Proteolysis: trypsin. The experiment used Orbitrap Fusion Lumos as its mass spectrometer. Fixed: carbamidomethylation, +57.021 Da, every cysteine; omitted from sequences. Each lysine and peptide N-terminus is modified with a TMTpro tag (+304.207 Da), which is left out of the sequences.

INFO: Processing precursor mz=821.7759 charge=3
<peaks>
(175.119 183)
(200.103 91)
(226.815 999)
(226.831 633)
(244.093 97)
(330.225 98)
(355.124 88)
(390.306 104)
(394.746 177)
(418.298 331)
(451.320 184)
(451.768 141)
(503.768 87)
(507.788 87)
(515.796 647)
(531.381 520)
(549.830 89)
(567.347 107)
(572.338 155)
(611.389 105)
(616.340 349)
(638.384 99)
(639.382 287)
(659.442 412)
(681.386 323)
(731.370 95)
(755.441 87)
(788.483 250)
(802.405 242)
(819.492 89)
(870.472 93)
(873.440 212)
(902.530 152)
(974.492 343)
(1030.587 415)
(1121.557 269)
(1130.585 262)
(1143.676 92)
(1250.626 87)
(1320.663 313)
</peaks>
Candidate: LLQENQIAQFTAADALAADR, very strong, 99%
Modifications: only the fixed ones
Explained intensity: 48%
Backbone bonds with an ion: 14 of 19
Measured neutral mass: 2462.306 Da
Fragment annotation:
175.119 → y1+
200.103 → int AQ
244.093 → int EN
390.306 → a1+
418.298 → b1+
531.381 → b2+
616.340 → y6+
659.442 → b3+
731.370 → y7+
788.483 → b4+
802.405 → y8+
873.440 → y9+
902.530 → b5+
974.492 → y10+
1030.587 → b6+
1121.557 → y11+
1143.676 → b7+
1320.663 → y13+